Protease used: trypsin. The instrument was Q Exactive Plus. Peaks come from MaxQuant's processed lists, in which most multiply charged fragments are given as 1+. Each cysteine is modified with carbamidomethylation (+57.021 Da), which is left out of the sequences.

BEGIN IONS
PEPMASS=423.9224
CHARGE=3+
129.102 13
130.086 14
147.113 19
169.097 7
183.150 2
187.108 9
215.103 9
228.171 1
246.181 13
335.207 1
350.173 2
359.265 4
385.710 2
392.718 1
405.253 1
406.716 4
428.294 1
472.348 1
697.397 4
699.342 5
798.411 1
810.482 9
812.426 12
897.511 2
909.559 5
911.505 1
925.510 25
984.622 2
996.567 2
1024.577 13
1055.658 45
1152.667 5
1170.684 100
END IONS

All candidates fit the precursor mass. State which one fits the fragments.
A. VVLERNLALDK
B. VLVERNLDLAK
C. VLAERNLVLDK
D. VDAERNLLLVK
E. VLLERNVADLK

Pick D, VDAERNLLLVK. b and y ions matched in the spectrum: 2 for A, 2 for B, 2 for C, 11 for D and 2 for E.

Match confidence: 0.99
Labelled peaks: y1-H2O+ at 129.102, y1-NH3+ at 130.086, y1+ at 147.113, a2+ at 187.108, b2+ at 215.103, y2-H2O+ at 228.171, y2+ at 246.181, y3+ at 359.265, y7++ at 428.294, y4+ at 472.348, b7+ at 798.411, y8+ at 984.622, b9+ at 1024.577, y9+ at 1055.658, y10-H2O+ at 1152.667, y10+ at 1170.684